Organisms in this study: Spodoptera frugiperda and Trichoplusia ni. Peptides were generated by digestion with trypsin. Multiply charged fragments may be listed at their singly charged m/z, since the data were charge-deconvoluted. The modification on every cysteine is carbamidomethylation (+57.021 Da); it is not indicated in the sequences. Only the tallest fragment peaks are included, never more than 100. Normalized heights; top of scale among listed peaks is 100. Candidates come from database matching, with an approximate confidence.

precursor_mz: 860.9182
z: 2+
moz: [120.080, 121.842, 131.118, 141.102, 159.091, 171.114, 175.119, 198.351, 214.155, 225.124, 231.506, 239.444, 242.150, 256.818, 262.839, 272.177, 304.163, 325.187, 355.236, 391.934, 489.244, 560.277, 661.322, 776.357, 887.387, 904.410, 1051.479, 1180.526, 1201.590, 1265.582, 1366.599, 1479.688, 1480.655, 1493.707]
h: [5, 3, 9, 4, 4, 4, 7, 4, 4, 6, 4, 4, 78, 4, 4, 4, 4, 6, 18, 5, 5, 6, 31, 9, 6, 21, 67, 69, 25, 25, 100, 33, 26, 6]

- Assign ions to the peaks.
  y1 +R	175.119
y2 +E	304.163
y4 +GQ	489.244
y5 +A	560.277
y6 +T	661.322
y7 +D	776.357
y8 +Q	904.410
y9 +F	1051.479
y10 +E	1180.526
y11 +W	1366.599
y12 +I	1479.688
b2 +LQ	242.150
b3 +I	355.236
y8-NH3	887.387
b2-NH3	225.124
a2	214.155
imm. F	120.080
imm. W	159.091

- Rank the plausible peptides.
  LQIWEFQDTAGQER
Est. probability: 99%

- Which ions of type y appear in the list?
  y1, y2, y4, y5, y6, y7, y8, y9, y10, y11 and y12.

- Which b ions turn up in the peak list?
  b2 and b3.

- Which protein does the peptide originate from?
  Ras-related protein Rab-3 (LOC113502481, A0A7E5WI88, Trichoplusia ni), residues 87 to 100.